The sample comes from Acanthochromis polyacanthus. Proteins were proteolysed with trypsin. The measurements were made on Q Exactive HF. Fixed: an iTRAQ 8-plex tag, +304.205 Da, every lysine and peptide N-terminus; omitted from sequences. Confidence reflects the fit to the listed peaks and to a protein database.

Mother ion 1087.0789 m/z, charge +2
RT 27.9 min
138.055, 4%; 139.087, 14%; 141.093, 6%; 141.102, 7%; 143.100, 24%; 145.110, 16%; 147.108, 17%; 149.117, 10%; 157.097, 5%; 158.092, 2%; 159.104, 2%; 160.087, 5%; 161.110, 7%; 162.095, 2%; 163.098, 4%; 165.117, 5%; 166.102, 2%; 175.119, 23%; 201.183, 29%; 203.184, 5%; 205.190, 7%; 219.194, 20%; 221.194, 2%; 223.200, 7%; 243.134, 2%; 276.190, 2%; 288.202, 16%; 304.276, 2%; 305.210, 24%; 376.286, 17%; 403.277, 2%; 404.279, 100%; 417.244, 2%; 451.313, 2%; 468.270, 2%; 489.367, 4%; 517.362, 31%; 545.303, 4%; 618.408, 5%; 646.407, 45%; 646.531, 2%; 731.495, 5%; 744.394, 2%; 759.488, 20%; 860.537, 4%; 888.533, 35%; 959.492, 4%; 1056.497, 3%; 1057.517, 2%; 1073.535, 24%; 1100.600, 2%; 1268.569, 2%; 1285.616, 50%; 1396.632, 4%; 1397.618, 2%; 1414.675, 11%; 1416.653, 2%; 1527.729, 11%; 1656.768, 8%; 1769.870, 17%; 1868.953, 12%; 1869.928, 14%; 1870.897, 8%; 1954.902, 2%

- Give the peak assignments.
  {"y1-NH3": 158.09, "y1": 175.12, "internal LE": 243.13, "y2": 288.20, "intact tag": 305.21, "a1": 376.29, "b1": 404.28, "y3": 417.24, "a2": 489.37, "b2": 517.36, "y4": 545.30, "a3": 618.41, "b3": 646.41, "a4": 731.50, "y6": 744.39, "b4": 759.49, "a5": 860.54, "b5": 888.53, "y8": 959.49, "y9-NH3": 1056.50, "y9": 1073.54, "b7": 1100.60, "y11-NH3": 1268.57, "y11": 1285.62, "y12-H2O": 1396.63, "y12-NH3": 1397.62, "y12": 1414.68, "y13": 1527.73, "y14": 1656.77, "y15": 1769.87, "b14-NH3": 1868.95}

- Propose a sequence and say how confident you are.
  VLELEPDNSQAQQELR
Conf.: strong, 90%
Other candidates: nothing close

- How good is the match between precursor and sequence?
  The calculated value is m/z 1087.0737, and the resulting error is +4.7 ppm.

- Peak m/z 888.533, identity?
  m/z 888.533 corresponds to b5, i.e. the first 5 residues (VLELE), charge 1+.

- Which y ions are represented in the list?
  y1, y2, y3, y4, y6, y8, y9, y11, y12, y13, y14 and y15.

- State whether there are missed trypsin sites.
  No missed sites.